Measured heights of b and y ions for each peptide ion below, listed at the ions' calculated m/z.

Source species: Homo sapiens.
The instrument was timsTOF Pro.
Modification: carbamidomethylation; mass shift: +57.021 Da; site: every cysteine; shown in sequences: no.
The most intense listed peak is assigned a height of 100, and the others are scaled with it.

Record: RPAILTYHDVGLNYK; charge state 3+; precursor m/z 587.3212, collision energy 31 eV
310.176 / 19 = y2
325.198 / 28 = b3
408.242 / 15 = b7++
424.219 / 54 = y3
438.282 / 62 = b4
473.243 / 38 = y8++
476.772 / 47 = b8++
534.285 / 85 = b9++
537.303 / 30 = y4
551.366 / 59 = b5
554.775 / 30 = y9++
583.819 / 41 = b10++
594.325 / 27 = y5
605.299 / 28 = y10++
612.330 / 100 = b11++
652.414 / 74 = b6
668.872 / 30 = b12++
693.393 / 32 = y6
718.383 / 51 = y12++
725.894 / 20 = b13++
802.428 / 15 = y14++
807.425 / 13 = b14++
808.420 / 56 = y7
815.477 / 40 = b7
945.479 / 23 = y8
1067.563 / 19 = b9
1108.542 / 9 = y9
1166.632 / 21 = b10
1223.653 / 19 = b11

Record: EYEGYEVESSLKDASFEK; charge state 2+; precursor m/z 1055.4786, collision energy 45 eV
479.177 / 100 = b4
581.293 / 36 = y5
696.320 / 78 = y6
824.415 / 66 = y7
870.352 / 19 = b7
999.394 / 15 = b8
1414.637 / 39 = b12

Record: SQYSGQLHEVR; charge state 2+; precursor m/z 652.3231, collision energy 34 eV
274.187 / 15 = y2
403.230 / 73 = y3
540.289 / 100 = y4
653.373 / 56 = y5
781.432 / 53 = y6
838.453 / 32 = y7
901.416 / 28 = b8
925.485 / 59 = y8
1088.548 / 16 = y9

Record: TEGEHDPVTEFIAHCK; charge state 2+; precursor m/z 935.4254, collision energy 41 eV
231.098 / 55 = b2
307.143 / 84 = y2
444.202 / 45 = y3
554.221 / 100 = b5
669.247 / 73 = b6
775.392 / 59 = y6
1005.482 / 92 = y8
1201.603 / 90 = y10
1355.611 / 41 = b12

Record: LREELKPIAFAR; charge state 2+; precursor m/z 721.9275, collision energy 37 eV
270.192 / 59 = b2
393.224 / 18 = y3
399.235 / 100 = b3
464.262 / 75 = y4
528.278 / 50 = b4
641.362 / 47 = b5
674.398 / 57 = y6
769.457 / 46 = b6
802.493 / 9 = y7
866.509 / 17 = b7
915.577 / 43 = y8
1044.620 / 47 = y9
1173.663 / 8 = y10
1268.736 / 18 = b11

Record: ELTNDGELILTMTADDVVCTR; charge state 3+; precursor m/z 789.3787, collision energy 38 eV
243.134 / 55 = b2
344.182 / 15 = b3
436.197 / 57 = y3
458.225 / 25 = b4
535.266 / 100 = y4
573.251 / 17 = b5
630.273 / 7 = b6
634.334 / 28 = y5
691.326 / 24 = y12++
749.361 / 72 = y6
759.316 / 13 = b7
864.388 / 46 = y7
872.400 / 39 = b8
935.425 / 29 = y8
985.484 / 16 = b9
1011.977 / 26 = y18++
1036.473 / 52 = y9
1098.568 / 28 = b10
1167.513 / 28 = y10
1199.615 / 16 = b11
1268.561 / 37 = y11
1330.656 / 9 = b12

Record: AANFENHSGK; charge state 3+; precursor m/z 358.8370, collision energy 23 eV
291.166 / 31 = y3
336.159 / 38 = y6++
409.693 / 30 = y7++
428.225 / 16 = y4
502.233 / 16 = y9++
542.268 / 100 = y5
671.311 / 26 = y6
784.337 / 23 = b7
818.379 / 21 = y7

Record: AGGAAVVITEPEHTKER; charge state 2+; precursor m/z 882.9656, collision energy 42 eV
257.124 / 57 = b4
328.162 / 95 = b5
427.230 / 100 = b6
432.257 / 69 = y3
526.298 / 34 = b7
533.304 / 56 = y4
639.382 / 21 = b8
670.363 / 55 = y5
740.430 / 20 = b9
799.406 / 19 = y6
896.458 / 49 = y7
1025.501 / 23 = y8
1095.568 / 11 = b12
1126.549 / 57 = y9
1239.633 / 45 = y10
1338.701 / 37 = y11
1437.770 / 44 = y12

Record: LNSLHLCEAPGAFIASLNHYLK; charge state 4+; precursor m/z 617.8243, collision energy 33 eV
339.700 / 73 = b6++
423.260 / 52 = y3
473.261 / 62 = y8++
519.755 / 100 = b9++
560.319 / 12 = y4
638.856 / 12 = y11++
674.362 / 10 = y5
678.393 / 35 = b6
715.893 / 38 = y13++
751.412 / 44 = y14++
787.446 / 47 = y6
874.478 / 30 = y7
945.515 / 25 = y8

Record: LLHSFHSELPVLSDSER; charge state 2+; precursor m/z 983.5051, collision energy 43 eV
391.194 / 64 = y3
451.266 / 100 = b4
593.253 / 38 = y5
598.335 / 14 = b5
706.337 / 53 = y6
735.394 / 33 = b6
822.426 / 50 = b7
902.458 / 29 = y8
951.468 / 64 = b8
1015.542 / 65 = y9
1064.552 / 86 = b9
1231.616 / 67 = y11
1260.674 / 65 = b11
1368.675 / 14 = y12
1575.817 / 14 = b14

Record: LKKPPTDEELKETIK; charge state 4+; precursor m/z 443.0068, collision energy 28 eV
242.186 / 32 = b2
260.197 / 36 = y2
361.245 / 18 = y3
366.237 / 42 = y6++
370.281 / 20 = b3
390.734 / 25 = b7++
430.758 / 49 = y7++
467.334 / 17 = b4
490.287 / 100 = y4
552.793 / 39 = y9++
564.387 / 7 = b5
603.317 / 39 = y10++
618.382 / 58 = y5
651.843 / 34 = y11++
665.434 / 17 = b6
700.369 / 61 = y12++
731.466 / 42 = y6
755.412 / 16 = b13++
860.509 / 39 = y7
909.504 / 8 = b8
1104.578 / 15 = y9
1151.631 / 7 = b10
1205.626 / 16 = y10
1302.679 / 16 = y11